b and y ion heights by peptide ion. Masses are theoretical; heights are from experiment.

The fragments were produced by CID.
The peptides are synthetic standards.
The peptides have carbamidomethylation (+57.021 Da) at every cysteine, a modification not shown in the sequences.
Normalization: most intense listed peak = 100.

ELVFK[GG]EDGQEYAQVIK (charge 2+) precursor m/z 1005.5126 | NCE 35
(342.202 : 6) <b3>
(359.265 : 17) <y3>
(487.324 : 25) <y4>
(489.271 : 20) <b4>
(516.753 : 1) <b8^2>
(518.277 : 4) <y9^2>
(558.361 : 30) <y5>
(575.791 : 2) <y10^2>
(640.312 : 1) <y11^2>
(645.304 : 2) <b10^2>
(721.424 : 39) <y6>
(726.836 : 2) <b11^2>
(731.409 : 27) <b5>
(761.381 : 50) <y12^2>
(762.354 : 7) <b12^2>
(826.384 : 18) <b13^2>
(834.915 : 88) <y13^2>
(850.467 : 34) <y7>
(860.451 : 23) <b6>
(875.918 : 20) <b14^2>
(884.449 : 50) <y14^2>
(932.460 : 9) <b15^2>
(940.991 : 23) <y15^2>
(975.478 : 41) <b7>
(978.525 : 20) <y8>
(1032.500 : 3) <b8>
(1035.547 : 86) <y9>
(1150.574 : 65) <y10>
(1160.558 : 12) <b9>
(1279.616 : 100) <y11>
(1289.601 : 15) <b10>
(1452.664 : 11) <b11>
(1521.754 : 26) <y12>
(1523.701 : 17) <b12>
(1651.760 : 16) <b13>
(1668.823 : 10) <y13>
(1750.828 : 11) <b14>
(1863.912 : 4) <b15>

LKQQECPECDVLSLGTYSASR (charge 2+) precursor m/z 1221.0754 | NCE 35
(370.245 : 2) <b3>
(420.220 : 4) <y4>
(498.303 : 3) <b4>
(577.314 : 1) <y11^2>
(583.283 : 12) <y5>
(627.346 : 7) <b5>
(634.828 : 2) <y12^2>
(644.768 : 3) <b10^2>
(684.331 : 13) <y6>
(694.303 : 3) <b11^2>
(714.843 : 2) <y13^2>
(741.353 : 56) <y7>
(779.364 : 1) <y14^2>
(787.377 : 15) <b6>
(794.361 : 2) <b13^2>
(850.903 : 1) <b14^2>
(854.437 : 27) <y8>
(879.413 : 4) <b15^2>
(884.429 : 9) <b7>
(929.937 : 7) <b16^2>
(941.469 : 67) <y9>
(1011.469 : 5) <b17^2>
(1013.472 : 5) <b8>
(1036.457 : 7) <y18^2>
(1054.553 : 38) <y10>
(1090.504 : 3) <b19^2>
(1100.486 : 6) <y19^2>
(1153.621 : 57) <y11>
(1164.533 : 24) <y20^2>
(1173.503 : 20) <b9>
(1268.648 : 21) <y12>
(1288.530 : 22) <b10>
(1387.598 : 13) <b11>
(1428.679 : 23) <y13>
(1500.682 : 36) <b12>
(1557.721 : 3) <y14>
(1587.714 : 9) <b13>
(1654.774 : 100) <y15>
(1700.798 : 25) <b14>
(1757.820 : 4) <b15>
(1814.805 : 40) <y16>
(1858.867 : 3) <b16>
(1943.847 : 13) <y17>

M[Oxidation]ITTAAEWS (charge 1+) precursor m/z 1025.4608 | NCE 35
(534.259 : 4) <b5>
(605.296 : 10) <b6>
(664.294 : 4) <y6>
(734.339 : 29) <b7>
(765.341 : 6) <y7>
(920.418 : 100) <b8>

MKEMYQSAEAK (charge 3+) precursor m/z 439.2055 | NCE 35
(147.113 : 2) <y1>
(218.150 : 26) <y2>
(253.134 : 5) <y5^2>
(260.143 : 5) <b2>
(317.164 : 8) <y6^2>
(342.148 : 11) <b5^2>
(347.193 : 4) <y3>
(389.185 : 6) <b3>
(398.695 : 16) <y7^2>
(406.177 : 46) <b6^2>
(418.230 : 23) <y4>
(449.694 : 3) <b7^2>
(485.212 : 4) <b8^2>
(505.262 : 92) <y5>
(520.226 : 16) <b4>
(549.733 : 19) <b9^2>
(585.252 : 13) <b10^2>
(592.784 : 100) <y10^2>
(633.320 : 19) <y6>
(683.289 : 10) <b5>
(796.384 : 2) <y7>
(811.348 : 3) <b6>

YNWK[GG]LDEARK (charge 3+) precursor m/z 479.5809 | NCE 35
(147.113 : 2) <y1>
(187.629 : 1) <y3^2>
(252.150 : 5) <y4^2>
(278.114 : 14) <b2>
(309.664 : 4) <y5^2>
(353.669 : 1) <b4^2>
(366.206 : 8) <y6^2>
(374.251 : 5) <y3>
(410.211 : 2) <b5^2>
(464.193 : 9) <b3>
(467.725 : 23) <b6^2>
(487.275 : 8) <y7^2>
(503.294 : 8) <y4>
(532.246 : 2) <b7^2>
(580.315 : 100) <y8^2>
(618.321 : 10) <y5>
(637.336 : 32) <y9^2>
(645.815 : 3) <b9^2>
(706.331 : 2) <b4>
(731.405 : 5) <y6>
(934.442 : 2) <b6>

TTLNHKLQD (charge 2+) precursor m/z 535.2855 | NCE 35
(203.103 : 8) <b2>
(252.145 : 3) <y4^2>
(262.103 : 6) <y2>
(320.674 : 1) <y5^2>
(375.187 : 5) <y3>
(377.696 : 6) <y6^2>
(404.737 : 3) <b7^2>
(430.230 : 5) <b4>
(434.238 : 44) <y7^2>
(468.767 : 40) <b8^2>
(484.762 : 13) <y8^2>
(503.282 : 28) <y4>
(567.289 : 15) <b5>
(640.341 : 22) <y5>
(695.383 : 14) <b6>
(754.384 : 100) <y6>
(808.468 : 17) <b7>
(867.468 : 18) <y7>

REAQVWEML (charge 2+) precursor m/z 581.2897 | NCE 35
(263.142 : 19) <y2>
(286.151 : 1) <b2>
(357.188 : 2) <b3>
(385.701 : 2) <b6^2>
(392.185 : 8) <y3>
(450.222 : 25) <b7^2>
(485.247 : 11) <b4>
(515.742 : 100) <b8^2>
(677.333 : 4) <y5>
(770.394 : 21) <b6>
(805.391 : 2) <y6>
(899.437 : 45) <b7>
(1030.477 : 9) <b8>

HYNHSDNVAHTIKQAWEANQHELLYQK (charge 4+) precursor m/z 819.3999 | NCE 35
(275.171 : 3) <y2>
(276.619 : 1) <b4^2>
(290.116 : 1) <b7^3>
(301.130 : 24) <b2>
(310.840 : 2) <y7^3>
(353.526 : 2) <y8^3>
(377.649 : 7) <b6^2>
(397.226 : 18) <y6^2>
(415.172 : 7) <b3>
(426.187 : 4) <b11^3>
(434.670 : 11) <b7^2>
(438.235 : 19) <y3>
(465.756 : 7) <y7^2>
(484.204 : 16) <b8^2>
(519.723 : 5) <b9^2>
(520.260 : 11) <y12^3>
(529.785 : 8) <y8^2>
(543.939 : 3) <y13^3>
(549.266 : 3) <b14^3>
(551.319 : 15) <y4>
(552.231 : 14) <b4>
(572.945 : 11) <b15^3>
(586.807 : 10) <y9^2>
(588.253 : 20) <b10^2>
(622.325 : 37) <y10^2>
(634.971 : 9) <b16^3>
(638.776 : 11) <b11^2>
(639.263 : 21) <b5>
(664.403 : 21) <y5>
(677.986 : 16) <b17^3>
(686.846 : 30) <y11^2>
(695.318 : 23) <b12^2>
(700.701 : 5) <y17^3>
(701.665 : 8) <b18^3>
(739.679 : 15) <b19^3>
(746.387 : 34) <y18^3>
(754.290 : 33) <b6>
(759.366 : 24) <b13^2>
(770.066 : 22) <y19^3>
(779.886 : 12) <y12^2>
(782.365 : 33) <b20^3>
(793.445 : 27) <y6>
(803.089 : 15) <y20^3>
(823.395 : 5) <b14^2>
(828.051 : 6) <b21^3>
(841.103 : 17) <y21^3>
(858.914 : 20) <b15^2>
(868.333 : 7) <b7>
(871.066 : 50) <b22^3>
(879.434 : 30) <y14^2>
(908.760 : 46) <b23^3>
(930.504 : 34) <y7>
(943.481 : 47) <y15^2>
(946.455 : 90) <b24^3>
(951.953 : 13) <b16^2>
(954.142 : 51) <y24^3>
(967.402 : 22) <b8>
(992.157 : 81) <y25^3>
(1000.023 : 54) <y16^2>
(1000.809 : 100) <b25^3>
(1016.475 : 35) <b17^2>
(1038.439 : 55) <b9>
(1043.496 : 69) <b26^3>
(1046.511 : 33) <y26^3>
(1050.547 : 47) <y17^2>
(1051.993 : 36) <b18^2>
(1058.563 : 14) <y8>
(1109.015 : 16) <b19^2>
(1119.077 : 23) <y18^2>
(1154.595 : 5) <y19^2>
(1172.606 : 22) <y9>
(1175.498 : 9) <b10>
(1204.130 : 4) <y20^2>
(1241.573 : 3) <b21^2>
(1243.643 : 10) <y10>
(1261.151 : 10) <y21^2>
(1276.545 : 2) <b11>
(1306.095 : 2) <b22^2>
(1362.180 : 7) <y23^2>
(1362.637 : 3) <b23^2>
(1372.686 : 6) <y11>
(1389.629 : 2) <b12>
(1419.179 : 1) <b24^2>
(1558.765 : 1) <y12>
(1629.802 : 2) <y13>

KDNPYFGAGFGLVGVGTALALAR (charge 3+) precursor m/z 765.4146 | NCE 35
(246.156 : 8) <y2>
(358.172 : 2) <b3>
(359.240 : 23) <y3>
(430.277 : 37) <y4>
(436.272 : 1) <y9^2>
(455.225 : 7) <b4>
(464.782 : 4) <y10^2>
(475.722 : 1) <b9^2>
(514.317 : 7) <y11^2>
(543.361 : 43) <y5>
(570.859 : 2) <y12^2>
(577.767 : 2) <b11^2>
(599.369 : 1) <y13^2>
(614.398 : 24) <y6>
(618.288 : 8) <b5>
(634.309 : 17) <b12^2>
(672.904 : 2) <y14^2>
(683.843 : 100) <b13^2>
(701.414 : 3) <y15^2>
(712.354 : 37) <b14^2>
(715.446 : 36) <y7>
(736.933 : 1) <y16^2>
(772.468 : 80) <y8>
(790.399 : 33) <b16^2>
(822.378 : 4) <b7>
(838.978 : 2) <y18^2>
(840.923 : 29) <b17^2>
(871.536 : 16) <y9>
(876.441 : 49) <b18^2>
(893.415 : 8) <b8>
(928.557 : 67) <y10>
(932.983 : 63) <b19^2>
(950.437 : 3) <b9>
(969.036 : 82) <y20^2>
(1025.044 : 52) <b21^2>
(1026.057 : 26) <y21^2>
(1027.626 : 13) <y11>
(1060.562 : 24) <b22^2>
(1083.571 : 1) <y22^2>
(1097.505 : 3) <b10>
(1154.526 : 2) <b11>
(1197.731 : 1) <y13>
(1267.611 : 9) <b12>
(1366.679 : 6) <b13>
(1423.700 : 2) <b14>